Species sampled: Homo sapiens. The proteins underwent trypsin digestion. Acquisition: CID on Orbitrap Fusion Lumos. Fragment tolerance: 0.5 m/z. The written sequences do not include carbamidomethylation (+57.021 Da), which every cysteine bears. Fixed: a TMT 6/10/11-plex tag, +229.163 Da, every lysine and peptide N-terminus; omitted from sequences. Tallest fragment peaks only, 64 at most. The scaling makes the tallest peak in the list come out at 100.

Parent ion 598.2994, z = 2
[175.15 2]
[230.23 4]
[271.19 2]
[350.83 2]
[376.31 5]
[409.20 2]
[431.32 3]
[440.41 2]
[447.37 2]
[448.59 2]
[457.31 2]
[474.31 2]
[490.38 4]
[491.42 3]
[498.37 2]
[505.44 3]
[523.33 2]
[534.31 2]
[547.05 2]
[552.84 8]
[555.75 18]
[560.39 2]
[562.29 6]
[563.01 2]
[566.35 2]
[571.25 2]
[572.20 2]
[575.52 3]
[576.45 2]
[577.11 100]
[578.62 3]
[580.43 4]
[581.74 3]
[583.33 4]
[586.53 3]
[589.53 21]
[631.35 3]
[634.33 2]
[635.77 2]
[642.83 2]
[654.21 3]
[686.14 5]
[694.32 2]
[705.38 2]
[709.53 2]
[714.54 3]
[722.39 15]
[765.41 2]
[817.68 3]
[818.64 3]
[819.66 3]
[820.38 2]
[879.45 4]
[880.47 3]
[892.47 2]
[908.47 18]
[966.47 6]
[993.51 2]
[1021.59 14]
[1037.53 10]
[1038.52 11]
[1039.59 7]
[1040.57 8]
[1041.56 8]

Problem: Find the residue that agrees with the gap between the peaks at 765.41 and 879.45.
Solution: The spacing comes out at 114.04. That corresponds to asparagine (N), residue mass 114.04.

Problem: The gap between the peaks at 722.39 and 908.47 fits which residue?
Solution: For a gap of 186.08, the match is tryptophan (W), with residue mass 186.08.

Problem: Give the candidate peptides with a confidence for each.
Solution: SNMCWLR (99%)

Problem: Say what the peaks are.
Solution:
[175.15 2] y1+
[230.23 4] unknown
[271.19 2] unknown
[350.83 2] unknown
[376.31 5] unknown
[409.20 2] unknown
[431.32 3] b2+
[440.41 2] unknown
[447.37 2] unknown
[448.59 2] unknown
[457.31 2] y3-NH3+
[474.31 2] y3+
[490.38 4] unknown
[491.42 3] unknown
[498.37 2] unknown
[505.44 3] unknown
[523.33 2] unknown
[534.31 2] a3+
[547.05 2] unknown
[552.84 8] unknown
[555.75 18] unknown
[560.39 2] unknown
[562.29 6] b3+
[563.01 2] unknown
[566.35 2] unknown
[571.25 2] unknown
[572.20 2] unknown
[575.52 3] unknown
[576.45 2] unknown
[577.11 100] unknown
[578.62 3] unknown
[580.43 4] unknown
[581.74 3] unknown
[583.33 4] unknown
[586.53 3] unknown
[589.53 21] precursor-H2O++
[631.35 3] unknown
[634.33 2] unknown
[635.77 2] unknown
[642.83 2] unknown
[654.21 3] unknown
[686.14 5] unknown
[694.32 2] unknown
[705.38 2] unknown
[709.53 2] unknown
[714.54 3] unknown
[722.39 15] b4+
[765.41 2] y5+
[817.68 3] unknown
[818.64 3] unknown
[819.66 3] unknown
[820.38 2] unknown
[879.45 4] y6+
[880.47 3] unknown
[892.47 2] unknown
[908.47 18] b5+
[966.47 6] unknown
[993.51 2] unknown
[1021.59 14] b6+
[1037.53 10] unknown
[1038.52 11] unknown
[1039.59 7] unknown
[1040.57 8] unknown
[1041.56 8] unknown